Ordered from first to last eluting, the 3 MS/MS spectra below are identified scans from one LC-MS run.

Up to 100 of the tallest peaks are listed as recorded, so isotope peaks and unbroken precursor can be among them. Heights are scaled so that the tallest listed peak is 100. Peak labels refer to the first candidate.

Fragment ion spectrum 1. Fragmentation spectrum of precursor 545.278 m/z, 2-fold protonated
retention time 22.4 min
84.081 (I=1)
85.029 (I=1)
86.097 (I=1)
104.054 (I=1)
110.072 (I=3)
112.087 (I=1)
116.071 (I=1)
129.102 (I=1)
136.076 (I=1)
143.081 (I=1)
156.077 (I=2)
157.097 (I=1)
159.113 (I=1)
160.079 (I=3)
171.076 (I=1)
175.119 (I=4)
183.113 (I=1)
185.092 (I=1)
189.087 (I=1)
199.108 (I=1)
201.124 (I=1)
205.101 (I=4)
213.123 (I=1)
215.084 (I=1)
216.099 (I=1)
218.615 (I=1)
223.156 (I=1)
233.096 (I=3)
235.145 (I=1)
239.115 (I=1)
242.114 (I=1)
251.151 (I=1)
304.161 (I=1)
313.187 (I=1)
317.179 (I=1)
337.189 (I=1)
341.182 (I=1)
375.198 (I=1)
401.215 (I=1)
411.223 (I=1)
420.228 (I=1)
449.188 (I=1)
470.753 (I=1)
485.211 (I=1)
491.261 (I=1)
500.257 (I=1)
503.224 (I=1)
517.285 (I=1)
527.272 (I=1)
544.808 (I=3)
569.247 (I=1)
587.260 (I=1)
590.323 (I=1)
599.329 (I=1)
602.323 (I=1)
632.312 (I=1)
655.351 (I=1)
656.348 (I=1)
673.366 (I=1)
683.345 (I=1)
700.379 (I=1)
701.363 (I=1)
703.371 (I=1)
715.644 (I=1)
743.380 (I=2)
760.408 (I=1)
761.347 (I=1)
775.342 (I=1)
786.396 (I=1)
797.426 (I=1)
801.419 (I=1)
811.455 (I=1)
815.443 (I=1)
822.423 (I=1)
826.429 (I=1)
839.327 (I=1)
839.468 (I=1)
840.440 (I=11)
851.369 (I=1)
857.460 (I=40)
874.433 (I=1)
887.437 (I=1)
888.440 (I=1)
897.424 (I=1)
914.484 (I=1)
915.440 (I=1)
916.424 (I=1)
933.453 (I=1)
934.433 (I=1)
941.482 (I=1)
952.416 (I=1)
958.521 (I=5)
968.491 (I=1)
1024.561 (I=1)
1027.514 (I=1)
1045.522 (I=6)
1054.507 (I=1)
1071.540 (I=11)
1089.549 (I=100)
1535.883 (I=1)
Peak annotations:
y_1+ 175.12
y_2+ 304.16
y_4+ 517.29
y_6++ 337.19
y_7+ 760.41
y_8+ 857.46
b_2+ 233.10
b_8+ 786.40
b_9+ 915.44
y_4-NH3+ 500.26
y_5-NH3+ 599.33
y_6-NH3+ 656.35
y_7-NH3+ 743.38
y_8-NH3+ 840.44
y_8-H2O++ 420.23
y_9-NH3+ 941.48
y_9-H2O++ 470.75
b_2-H2O+ 215.08
b_9-H2O+ 897.42
a_2+ 205.10
a_9+ 887.44
prec+ 1089.55
int(PSG) 242.11
int(PSGV) 341.18
imm. M 104.05
imm. R-NH3 112.09
a_9+ isotope 888.44
Candidates:
1. MTPSGVGRER (confidence 0.90)
Molecular formula: C43H76N16O15S; Intensity explained: 72%; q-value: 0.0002; Organism: Homo sapiens; Measured neutral mass: 1088.541 Da

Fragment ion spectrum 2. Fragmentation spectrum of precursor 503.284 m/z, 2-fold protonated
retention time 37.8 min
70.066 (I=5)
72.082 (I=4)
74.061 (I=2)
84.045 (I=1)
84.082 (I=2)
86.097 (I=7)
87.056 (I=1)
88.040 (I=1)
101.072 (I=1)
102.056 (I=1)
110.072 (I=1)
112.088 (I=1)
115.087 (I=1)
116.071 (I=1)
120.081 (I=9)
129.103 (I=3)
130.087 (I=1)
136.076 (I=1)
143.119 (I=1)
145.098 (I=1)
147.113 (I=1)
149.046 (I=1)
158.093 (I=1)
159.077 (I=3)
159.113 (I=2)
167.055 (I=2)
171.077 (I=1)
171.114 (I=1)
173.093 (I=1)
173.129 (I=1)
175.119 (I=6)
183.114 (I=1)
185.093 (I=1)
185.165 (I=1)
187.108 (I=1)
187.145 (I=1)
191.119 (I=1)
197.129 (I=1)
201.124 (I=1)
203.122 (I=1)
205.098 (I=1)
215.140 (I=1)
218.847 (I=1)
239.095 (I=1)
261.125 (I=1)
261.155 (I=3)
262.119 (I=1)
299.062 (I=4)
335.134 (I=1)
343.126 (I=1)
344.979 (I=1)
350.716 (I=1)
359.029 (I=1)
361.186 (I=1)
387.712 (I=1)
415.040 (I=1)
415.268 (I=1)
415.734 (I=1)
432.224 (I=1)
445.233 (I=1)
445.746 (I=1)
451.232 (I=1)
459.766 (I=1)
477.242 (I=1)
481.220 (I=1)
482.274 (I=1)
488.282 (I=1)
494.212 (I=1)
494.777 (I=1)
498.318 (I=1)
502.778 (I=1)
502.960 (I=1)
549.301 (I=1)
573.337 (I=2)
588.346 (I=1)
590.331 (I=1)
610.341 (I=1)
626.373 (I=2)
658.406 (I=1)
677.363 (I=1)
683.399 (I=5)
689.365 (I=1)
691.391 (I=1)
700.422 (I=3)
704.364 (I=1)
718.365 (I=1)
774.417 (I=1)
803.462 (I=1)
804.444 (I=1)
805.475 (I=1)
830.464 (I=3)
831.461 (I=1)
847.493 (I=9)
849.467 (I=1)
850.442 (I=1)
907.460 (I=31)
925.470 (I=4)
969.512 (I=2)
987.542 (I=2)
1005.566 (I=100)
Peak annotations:
y_1+ 175.12
y_7+ 700.42
y_7++ 350.72
y_8+ 847.49
y_9++ 459.77
b_2+ 159.08
b_8+ 718.37
y_1-NH3+ 158.09
y_4-NH3+ 498.32
y_6-NH3+ 626.37
y_7-NH3+ 683.40
y_8-NH3+ 830.46
y_8-NH3++ 415.73
prec+ 1005.57
int(FGG) 262.12
imm. L/I 86.10
imm. R-NH3 112.09
imm. F 120.08
y_8-NH3+ isotope 831.46
Candidates:
1. SAFGGAARLR (confidence 0.90)
Molecular formula: C43H72N16O12; Intensity explained: 58%; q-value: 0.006; Organism: Homo sapiens; Measured neutral mass: 1004.553 Da

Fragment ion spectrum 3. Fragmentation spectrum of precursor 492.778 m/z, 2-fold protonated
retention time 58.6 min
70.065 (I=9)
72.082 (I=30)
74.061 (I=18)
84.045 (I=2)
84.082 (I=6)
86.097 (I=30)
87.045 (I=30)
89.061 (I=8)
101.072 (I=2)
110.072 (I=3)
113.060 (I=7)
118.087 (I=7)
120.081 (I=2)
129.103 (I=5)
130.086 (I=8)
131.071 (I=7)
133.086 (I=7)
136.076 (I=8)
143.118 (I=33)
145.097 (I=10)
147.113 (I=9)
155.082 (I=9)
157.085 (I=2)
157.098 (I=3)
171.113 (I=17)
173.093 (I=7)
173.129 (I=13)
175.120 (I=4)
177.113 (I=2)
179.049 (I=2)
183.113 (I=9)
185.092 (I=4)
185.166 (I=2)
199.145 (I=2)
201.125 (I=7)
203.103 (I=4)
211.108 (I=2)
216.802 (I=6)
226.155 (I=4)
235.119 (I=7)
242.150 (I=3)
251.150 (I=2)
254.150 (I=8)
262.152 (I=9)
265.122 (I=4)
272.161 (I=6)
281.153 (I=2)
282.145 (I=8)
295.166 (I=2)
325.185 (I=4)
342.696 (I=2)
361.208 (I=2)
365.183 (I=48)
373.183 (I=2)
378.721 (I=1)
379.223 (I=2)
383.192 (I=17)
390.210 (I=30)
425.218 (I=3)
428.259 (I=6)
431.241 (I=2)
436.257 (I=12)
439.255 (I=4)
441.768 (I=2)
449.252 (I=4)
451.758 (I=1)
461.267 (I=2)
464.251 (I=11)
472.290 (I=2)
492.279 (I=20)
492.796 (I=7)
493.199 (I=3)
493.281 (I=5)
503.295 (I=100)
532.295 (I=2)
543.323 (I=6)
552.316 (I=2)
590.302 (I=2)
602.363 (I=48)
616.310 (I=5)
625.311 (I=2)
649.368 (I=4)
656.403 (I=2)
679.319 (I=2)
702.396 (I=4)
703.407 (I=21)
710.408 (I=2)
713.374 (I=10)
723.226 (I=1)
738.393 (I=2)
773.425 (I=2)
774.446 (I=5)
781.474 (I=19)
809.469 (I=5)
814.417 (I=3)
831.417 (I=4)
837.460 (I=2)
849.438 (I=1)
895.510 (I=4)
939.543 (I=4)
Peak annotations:
y_1+ 175.12
y_2+ 262.15
y_3+ 390.21
y_4+ 503.30
y_5+ 602.36
y_6+ 703.41
y_7+ 774.45
b_2+ 211.11
b_3+ 282.15
b_4+ 383.19
y_3-NH3+ 373.18
y_7-H2O++ 378.72
y_8-H2O++ 428.26
b_3-NH3+ 265.12
b_4-H2O+ 365.18
b_5-H2O+ 464.25
a_1+ 84.05
a_2+ 183.11
a_3+ 254.15
int(VA-CO) 143.12
int(AT-CO) 145.10
int(AT-H2O) 155.08
int(VA) 171.11
int(AT) 173.09
int(TV-CO) 173.13
int(TV) 201.13
int(IQ) 242.15
int(VAT) 272.16
imm. V 72.08
imm. T 74.06
imm. L/I 86.10
imm. Q 101.07
Candidates:
1. [Gln->pyro-Glu]-QVATVIQSR (confidence 0.99)
Molecular formula: C42H73N13O14; Intensity explained: 62%; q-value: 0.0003; Organism: Homo sapiens; Measured neutral mass: 983.541 Da

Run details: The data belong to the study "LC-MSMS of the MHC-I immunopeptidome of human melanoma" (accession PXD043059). The sample was obtained from Homo sapiens. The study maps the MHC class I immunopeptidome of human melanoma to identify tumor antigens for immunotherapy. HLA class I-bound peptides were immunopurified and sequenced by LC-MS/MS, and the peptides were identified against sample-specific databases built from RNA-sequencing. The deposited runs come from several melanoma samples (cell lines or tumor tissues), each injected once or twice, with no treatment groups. Sample conditions: extract: MHC class I immunoprecipitated peptides. There was no protease digestion in this experiment. For these measurements the instrument was orbitrap.